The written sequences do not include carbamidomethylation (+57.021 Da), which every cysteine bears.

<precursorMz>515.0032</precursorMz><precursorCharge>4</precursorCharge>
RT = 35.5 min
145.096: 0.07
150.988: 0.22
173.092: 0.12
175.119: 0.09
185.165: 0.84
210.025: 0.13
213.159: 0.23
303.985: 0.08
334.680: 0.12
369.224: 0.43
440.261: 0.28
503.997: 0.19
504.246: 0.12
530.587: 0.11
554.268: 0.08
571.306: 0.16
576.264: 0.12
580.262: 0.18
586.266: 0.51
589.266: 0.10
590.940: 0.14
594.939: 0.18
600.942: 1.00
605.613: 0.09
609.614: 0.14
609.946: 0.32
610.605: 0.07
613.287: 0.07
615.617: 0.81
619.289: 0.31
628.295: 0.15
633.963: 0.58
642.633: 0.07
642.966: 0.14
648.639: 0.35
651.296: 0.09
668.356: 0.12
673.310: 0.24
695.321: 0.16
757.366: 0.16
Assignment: IVAERPGTNSTGPAPMAPPR with a calcium ion in place of two protons (+37.947 Da); the site is not settled
Match probability: 40%
Other possibilities: none close
Observed mass: 2055.984 Da
Annotated peaks:
- 175.12: y1+
- 185.17: a2+
- 213.16: b2+
- 334.68: y6++
- 369.22: y3+
- 440.26: y4+
- 571.31: y5+
- 615.62: y18+++
- 648.64: y19+++
- 651.30: b13-NH3++
- 668.36: y6+
- 695.32: b14++

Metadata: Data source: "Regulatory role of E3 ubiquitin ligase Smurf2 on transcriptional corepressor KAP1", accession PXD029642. Taxon: Homo sapiens. The sample: strain: HEK293T; material: cells; genotype: FLAG-KAP1 overexpression. Proteins were proteolysed with trypsin. Data were collected with HCD fragmentation on Q Exactive.